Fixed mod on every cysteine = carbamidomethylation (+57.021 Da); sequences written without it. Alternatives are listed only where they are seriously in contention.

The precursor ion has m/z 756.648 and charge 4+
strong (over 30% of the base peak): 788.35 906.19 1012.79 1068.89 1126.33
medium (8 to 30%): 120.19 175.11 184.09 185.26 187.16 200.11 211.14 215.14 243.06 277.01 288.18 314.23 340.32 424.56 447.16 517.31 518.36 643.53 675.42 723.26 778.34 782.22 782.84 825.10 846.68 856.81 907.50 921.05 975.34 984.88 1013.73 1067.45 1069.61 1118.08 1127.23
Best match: ELALAFQNLGGVVVAVDRYDAPAHGVADR, good
Modifications: none
Theoretical neutral mass: 3022.5625 Da
Bonds covered: 10 of 28
Protein match: Phosphoribosylglycinamide formyltransferase 2 Purt (purT, I7F6L3)
Organism: Mycolicibacterium smegmatis
Ions assigned:
* 120.19 = imm F
* 175.11 = y1
* 215.14 = a2
* 243.06 = b2
* 314.23 = b3
* 447.16 = y9²⁺
* 517.31 = y5
* 675.42 = y20³⁺
* 856.81 = y16²⁺
* 906.19 = y17²⁺
* 1012.79 = y20²⁺
* 1068.89 = y21²⁺
* 1126.33 = y22²⁺

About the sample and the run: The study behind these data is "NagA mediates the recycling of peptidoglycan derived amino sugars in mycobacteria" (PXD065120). The analysed material came from Mycolicibacterium smegmatis. Conditions of this sample: material: whole cells; medium: Middlebrook 7H9; time: mid-exponential phase (OD600 0.8); genotype: wild type. Protein cleavage by trypsin. These spectra were measured on Orbitrap Fusion. The fragment scans are low resolution (about ±0.5 m/z).